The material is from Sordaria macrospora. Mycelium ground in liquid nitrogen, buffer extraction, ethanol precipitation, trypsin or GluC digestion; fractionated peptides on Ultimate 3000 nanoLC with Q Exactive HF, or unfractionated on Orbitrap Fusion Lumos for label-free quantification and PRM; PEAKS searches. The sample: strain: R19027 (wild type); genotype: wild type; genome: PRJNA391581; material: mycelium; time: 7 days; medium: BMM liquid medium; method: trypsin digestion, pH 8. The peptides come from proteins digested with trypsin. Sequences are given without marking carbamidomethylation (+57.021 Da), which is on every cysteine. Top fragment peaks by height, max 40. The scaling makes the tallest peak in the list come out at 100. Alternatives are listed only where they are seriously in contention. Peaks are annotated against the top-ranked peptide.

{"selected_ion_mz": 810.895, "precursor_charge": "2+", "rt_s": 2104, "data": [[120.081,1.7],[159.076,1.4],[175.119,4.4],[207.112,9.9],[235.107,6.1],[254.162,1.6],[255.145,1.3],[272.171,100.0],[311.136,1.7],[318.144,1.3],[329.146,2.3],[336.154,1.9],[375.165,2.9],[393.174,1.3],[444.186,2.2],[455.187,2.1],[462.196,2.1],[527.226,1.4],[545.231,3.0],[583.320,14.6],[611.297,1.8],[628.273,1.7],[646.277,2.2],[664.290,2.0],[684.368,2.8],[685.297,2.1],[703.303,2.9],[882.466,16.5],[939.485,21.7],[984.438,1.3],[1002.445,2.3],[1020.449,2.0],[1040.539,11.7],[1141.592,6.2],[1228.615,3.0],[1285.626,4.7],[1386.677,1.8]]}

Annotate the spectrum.
y1 175.119; y2 272.171; y5 583.320; y6 684.368; y8 882.466; y9 939.485; y10 1040.539; y11 1141.592; y12 1228.615; y13 1285.626; y14 1386.677; b2 235.107; b3 336.154; b4 393.174; y2-H2O 254.162; y2-NH3 255.145; b3-H2O 318.144; b4-H2O 375.165; b5-H2O 462.196; b7-H2O 664.290; b11-H2O 1020.449; a2 207.112; int(TG) 159.076; immonium F 120.081

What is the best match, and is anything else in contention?
SFTGSTTGPTTPVDPR
ID confidence: near certain, 99%

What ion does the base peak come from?
m/z 272.171, ion y2, the last 2 residues (PR), charge 1+.

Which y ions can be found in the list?
y1, y2, y5, y6, y8, y9, y10, y11, y12, y13 and y14.